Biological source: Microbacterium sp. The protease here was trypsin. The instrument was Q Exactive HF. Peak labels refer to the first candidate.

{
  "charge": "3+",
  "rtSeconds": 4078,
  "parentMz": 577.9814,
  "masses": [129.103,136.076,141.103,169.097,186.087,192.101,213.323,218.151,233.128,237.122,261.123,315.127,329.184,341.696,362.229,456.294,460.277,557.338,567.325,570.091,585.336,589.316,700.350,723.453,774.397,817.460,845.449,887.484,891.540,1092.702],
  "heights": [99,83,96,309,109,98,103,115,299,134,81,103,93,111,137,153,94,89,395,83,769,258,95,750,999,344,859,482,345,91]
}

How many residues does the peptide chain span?
The peptide is 15 residues long.

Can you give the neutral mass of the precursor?
(m/z − 1.00728) × 3 = 1730.922 Da.

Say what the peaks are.
y2+ at 218.151; y4+ at 460.277; y5+ at 589.316; y7+ at 774.397; y8+ at 887.484; b5+ at 585.336; b6++ at 341.696; b7+ at 845.449; y1-H2O+ at 129.103; y3-H2O+ at 329.184; y6-NH3+ at 700.350; b5-H2O+ at 567.325; a5+ at 557.338; a7+ at 817.460; int(GQ) at 186.087; int(PY-CO) at 233.128; int(PY) at 261.123; imm(Y) at 136.076

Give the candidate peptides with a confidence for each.
VRDLTPYLGQEIEAK
Confidence in the match: almost certain